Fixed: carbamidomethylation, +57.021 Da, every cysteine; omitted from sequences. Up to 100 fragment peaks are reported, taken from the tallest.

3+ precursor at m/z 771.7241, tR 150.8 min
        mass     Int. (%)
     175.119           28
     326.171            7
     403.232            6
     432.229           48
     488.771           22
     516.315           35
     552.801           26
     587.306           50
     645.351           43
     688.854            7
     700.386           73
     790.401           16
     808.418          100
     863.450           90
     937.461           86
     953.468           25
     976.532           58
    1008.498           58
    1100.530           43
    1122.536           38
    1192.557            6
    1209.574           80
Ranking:
  AAGHHLLYLQSNAEYELIDR	99%
Mods: none
Bonds covered: 13 of 19
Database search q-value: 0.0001
Protein match: 3-dehydroquinate dehydratase 1 (aroQ1, Q88QD4)
Neutral mass: 2312.150 Da
Peak annotations:
m/z 808.418: y6
m/z 863.450: b8
m/z 937.461: y7
m/z 1209.574: y10
m/z 700.386: b7
m/z 976.532: b9
m/z 1008.498: y8
m/z 587.306: b6
m/z 432.229: b8²⁺
m/z 645.351: y5
m/z 1122.536: y9
m/z 516.315: y4
m/z 175.119: y1
m/z 552.801: b10²⁺
m/z 488.771: b9²⁺
m/z 790.401: y6-H2O
m/z 688.854: b13²⁺
m/z 1192.557: y10-NH3
m/z 403.232: y3

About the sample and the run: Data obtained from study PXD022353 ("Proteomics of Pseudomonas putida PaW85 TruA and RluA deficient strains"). This one is from Pseudomonas putida KT2440. Recorded for this sample: strain: PaW85 (KT2440 isogenic); material: whole cells; genotype: truA deletion; medium: M9 glucose + casamino acids; time: mid-log phase. Proteins were digested with trypsin. Acquired on LTQ Orbitrap XL.